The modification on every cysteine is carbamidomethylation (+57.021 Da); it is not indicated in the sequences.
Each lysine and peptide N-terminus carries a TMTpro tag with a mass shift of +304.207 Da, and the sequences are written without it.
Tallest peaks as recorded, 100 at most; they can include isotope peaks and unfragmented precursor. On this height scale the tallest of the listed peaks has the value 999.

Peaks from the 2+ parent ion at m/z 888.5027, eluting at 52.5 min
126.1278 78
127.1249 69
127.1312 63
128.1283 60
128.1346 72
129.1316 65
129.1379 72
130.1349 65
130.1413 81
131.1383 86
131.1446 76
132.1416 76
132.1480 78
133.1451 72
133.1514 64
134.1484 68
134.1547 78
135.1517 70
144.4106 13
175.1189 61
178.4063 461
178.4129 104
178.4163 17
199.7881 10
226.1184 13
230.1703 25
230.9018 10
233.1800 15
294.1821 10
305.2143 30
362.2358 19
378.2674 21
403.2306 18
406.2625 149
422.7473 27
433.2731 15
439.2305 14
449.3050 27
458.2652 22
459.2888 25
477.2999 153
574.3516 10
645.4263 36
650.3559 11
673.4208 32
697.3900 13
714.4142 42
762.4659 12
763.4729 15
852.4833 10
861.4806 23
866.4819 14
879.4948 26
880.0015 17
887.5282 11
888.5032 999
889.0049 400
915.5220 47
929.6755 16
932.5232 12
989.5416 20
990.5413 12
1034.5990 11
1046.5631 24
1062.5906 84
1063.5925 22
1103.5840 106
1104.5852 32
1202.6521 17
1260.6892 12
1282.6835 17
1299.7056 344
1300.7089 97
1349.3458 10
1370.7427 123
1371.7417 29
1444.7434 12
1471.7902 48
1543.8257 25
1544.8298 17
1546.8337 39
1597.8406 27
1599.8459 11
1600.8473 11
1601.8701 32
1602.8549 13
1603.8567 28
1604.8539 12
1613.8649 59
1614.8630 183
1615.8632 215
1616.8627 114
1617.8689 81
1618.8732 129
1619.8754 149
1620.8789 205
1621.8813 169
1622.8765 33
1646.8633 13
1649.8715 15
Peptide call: TAPVGGGAFPTIVER
Chance of being right: 0.99
Precursor error: +0.4 ppm | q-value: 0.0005 | Protein: Protein disulfide-isomerase A6 (PDIA6, Q15084) | Neutral mass: 1774.991 Da | Cleavage: one end was not made by the enzyme | Order taken from the database: P10-T11, V13-E14
Peak identities: 126.13 = tag reporter, 127.12 = tag reporter, 127.13 = tag reporter, 128.13 = tag reporter, 128.13 = tag reporter, 129.13 = tag reporter, 129.14 = tag reporter, 130.13 = tag reporter, 130.14 = tag reporter, 131.14 = tag reporter, 131.14 = tag reporter, 132.14 = tag reporter, 132.15 = tag reporter, 133.15 = tag reporter, 133.15 = tag reporter, 134.15 = tag reporter, 134.15 = tag reporter, 135.15 = tag reporter, 175.12 = y1, 305.21 = tag ion, 378.27 = a1, 403.23 = y3, 406.26 = b1, 439.23 = int. PVGGGA, 449.31 = a2, 459.29 = b2-H2O, 477.30 = b2, 574.35 = b3, 645.43 = a4, 650.36 = y13^2+, 673.42 = b4, 697.39 = y6-NH3, 714.41 = y6, 861.48 = y7, 879.49 = precursor-H2O^2+, 880.00 = precursor-H2O^2+ isotope, 887.53 = a8, 888.50 = precursor^2+, 889.00 = precursor^2+ isotope, 915.52 = b8, 932.52 = y8, 989.54 = y9, 990.54 = y9 isotope, 1034.60 = a9, 1046.56 = y10, 1062.59 = b9, 1063.59 = b9 isotope, 1103.58 = y11, 1104.59 = y11 isotope, 1202.65 = y12, 1260.69 = b11, 1282.68 = y13-NH3, 1299.71 = y13, 1300.71 = y13 isotope, 1370.74 = y14, 1371.74 = y14 isotope

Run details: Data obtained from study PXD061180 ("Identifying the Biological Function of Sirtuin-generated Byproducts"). The specimen is from Homo sapiens. Sample conditions: strain: HCT116; material: cell lysate; extract: soluble fraction after 48-58 °C heat gradient; multiplexed treatments: water control, O-acetyl-ADP-ribose, ADP-ribose, nicotinamide, NAD, AMP (1 mM each). The peptides result from digestion with trypsin. Fragment spectra were generated by HCD and measured on Orbitrap Fusion Lumos.